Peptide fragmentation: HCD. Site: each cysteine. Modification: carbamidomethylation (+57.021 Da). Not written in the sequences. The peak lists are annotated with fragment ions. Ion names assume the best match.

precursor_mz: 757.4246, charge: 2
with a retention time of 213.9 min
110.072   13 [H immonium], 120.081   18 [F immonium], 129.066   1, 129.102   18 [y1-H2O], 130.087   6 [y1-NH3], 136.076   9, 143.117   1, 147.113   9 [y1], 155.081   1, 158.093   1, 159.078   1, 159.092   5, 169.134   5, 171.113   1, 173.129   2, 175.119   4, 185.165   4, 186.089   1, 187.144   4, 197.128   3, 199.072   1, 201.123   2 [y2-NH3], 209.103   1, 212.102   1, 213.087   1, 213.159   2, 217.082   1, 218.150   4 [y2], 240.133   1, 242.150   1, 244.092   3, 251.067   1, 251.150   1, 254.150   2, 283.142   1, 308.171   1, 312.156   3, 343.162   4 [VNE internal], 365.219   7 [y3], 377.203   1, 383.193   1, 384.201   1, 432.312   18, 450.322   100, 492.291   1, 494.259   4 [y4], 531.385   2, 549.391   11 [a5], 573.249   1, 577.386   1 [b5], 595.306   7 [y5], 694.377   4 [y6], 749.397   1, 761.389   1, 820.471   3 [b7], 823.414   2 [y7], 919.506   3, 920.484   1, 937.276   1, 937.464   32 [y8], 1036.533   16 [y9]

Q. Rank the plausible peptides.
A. HVKLVNEVTEFAK
Conf.: confident

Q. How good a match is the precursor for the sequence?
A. A theoretical m/z of 757.4223 puts the error at +3.0 ppm.